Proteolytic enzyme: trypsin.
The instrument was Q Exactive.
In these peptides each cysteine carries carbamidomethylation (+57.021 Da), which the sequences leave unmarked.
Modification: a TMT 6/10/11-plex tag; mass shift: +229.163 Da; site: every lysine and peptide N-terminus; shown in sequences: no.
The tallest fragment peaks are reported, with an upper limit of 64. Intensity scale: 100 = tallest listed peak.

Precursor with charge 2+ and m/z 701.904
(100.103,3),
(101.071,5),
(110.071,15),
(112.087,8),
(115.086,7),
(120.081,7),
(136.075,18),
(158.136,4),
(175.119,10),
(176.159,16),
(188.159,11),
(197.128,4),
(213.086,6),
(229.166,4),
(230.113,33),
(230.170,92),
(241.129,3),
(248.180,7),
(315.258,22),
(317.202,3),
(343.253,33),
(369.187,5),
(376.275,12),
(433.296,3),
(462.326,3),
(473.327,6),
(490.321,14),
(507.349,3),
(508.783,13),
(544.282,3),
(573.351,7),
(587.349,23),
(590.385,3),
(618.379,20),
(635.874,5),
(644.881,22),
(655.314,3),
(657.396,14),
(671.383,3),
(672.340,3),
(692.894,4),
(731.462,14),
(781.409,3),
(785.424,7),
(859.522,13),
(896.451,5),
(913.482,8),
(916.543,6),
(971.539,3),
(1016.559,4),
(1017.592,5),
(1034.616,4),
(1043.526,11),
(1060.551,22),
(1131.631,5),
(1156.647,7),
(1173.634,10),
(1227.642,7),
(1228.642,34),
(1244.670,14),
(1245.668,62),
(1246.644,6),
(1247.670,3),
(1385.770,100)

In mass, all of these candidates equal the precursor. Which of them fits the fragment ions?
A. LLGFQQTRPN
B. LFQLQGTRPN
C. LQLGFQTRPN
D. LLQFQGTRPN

Best fit: B

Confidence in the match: 99%
Labelled peaks:
mz,ion
101.071,imm. Q
112.087,imm. R-NH3
120.081,imm. F
213.086,y2-NH3
230.113,y2
230.170,tag ion
315.258,a1
343.253,b1
369.187,y3-NH3
462.326,a2
490.321,b2
544.282,y5
587.349,b8 2+
590.385,a3
618.379,b3
635.874,b9 2+
655.314,y6-NH3
672.340,y6
692.894,prec-H2O 2+
731.462,b4
785.424,y7
859.522,b5
896.451,y8-NH3
913.482,y8
916.543,b6
1017.592,b7
1043.526,y9-NH3
1060.551,y9